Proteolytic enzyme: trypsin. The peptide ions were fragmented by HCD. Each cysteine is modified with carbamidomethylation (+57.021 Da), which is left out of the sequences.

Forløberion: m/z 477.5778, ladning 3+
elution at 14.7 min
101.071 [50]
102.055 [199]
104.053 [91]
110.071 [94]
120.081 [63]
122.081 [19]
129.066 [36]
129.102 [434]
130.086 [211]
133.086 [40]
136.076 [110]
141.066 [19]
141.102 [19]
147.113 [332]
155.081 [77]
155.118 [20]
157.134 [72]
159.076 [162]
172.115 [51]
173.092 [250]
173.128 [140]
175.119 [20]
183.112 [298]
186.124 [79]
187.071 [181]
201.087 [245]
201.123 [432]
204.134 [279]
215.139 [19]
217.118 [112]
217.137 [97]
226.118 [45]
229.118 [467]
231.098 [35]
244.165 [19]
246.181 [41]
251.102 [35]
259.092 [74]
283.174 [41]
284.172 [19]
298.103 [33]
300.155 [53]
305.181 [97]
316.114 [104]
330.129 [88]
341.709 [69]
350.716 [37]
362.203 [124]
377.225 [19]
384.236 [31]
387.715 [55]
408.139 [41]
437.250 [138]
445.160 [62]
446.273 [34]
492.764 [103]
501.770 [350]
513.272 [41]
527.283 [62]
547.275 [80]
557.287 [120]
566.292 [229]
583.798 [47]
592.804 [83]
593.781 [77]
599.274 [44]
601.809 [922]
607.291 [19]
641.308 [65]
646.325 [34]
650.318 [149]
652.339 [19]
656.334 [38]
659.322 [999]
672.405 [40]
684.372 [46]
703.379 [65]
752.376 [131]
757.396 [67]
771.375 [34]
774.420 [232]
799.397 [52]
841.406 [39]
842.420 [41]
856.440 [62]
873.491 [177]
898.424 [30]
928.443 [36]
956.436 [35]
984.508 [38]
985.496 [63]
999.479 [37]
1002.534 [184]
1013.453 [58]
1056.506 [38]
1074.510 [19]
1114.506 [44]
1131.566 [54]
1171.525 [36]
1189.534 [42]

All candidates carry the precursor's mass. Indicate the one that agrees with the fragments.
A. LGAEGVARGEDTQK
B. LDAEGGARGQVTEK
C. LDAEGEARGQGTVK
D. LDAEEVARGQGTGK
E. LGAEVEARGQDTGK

LDAEEVARGQGTGK, listed as D.

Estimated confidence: near certain
Annotated peaks:
imm Q 101.071
imm E 102.055
y1-H2O 129.102
y1-NH3 130.086
internal GT-H2O 141.066
y1 147.113
internal GT 159.076
y4-NH3++ 173.092
y2-H2O 186.124
internal DA 187.071
internal AE 201.087
a2 201.123
y2 204.134
b2 229.118
internal EE-CO 231.098
internal EE 259.092
internal DAE-H2O 298.103
b3 300.155
y3 305.181
internal DAE 316.114
internal AEE 330.129
y4 362.203
internal VARG 384.236
y8++ 387.715
y9++ 437.250
y10-H2O++ 492.764
y10++ 501.770
y11-H2O++ 557.287
y11++ 566.292
y12-H2O++ 592.804
y12++ 601.809
y13-H2O++ 650.318
y13++ 659.322
y7 703.379
y8-NH3 757.396
y8 774.420
y9 873.491
y10-NH3 985.496
y10 1002.534
y11 1131.566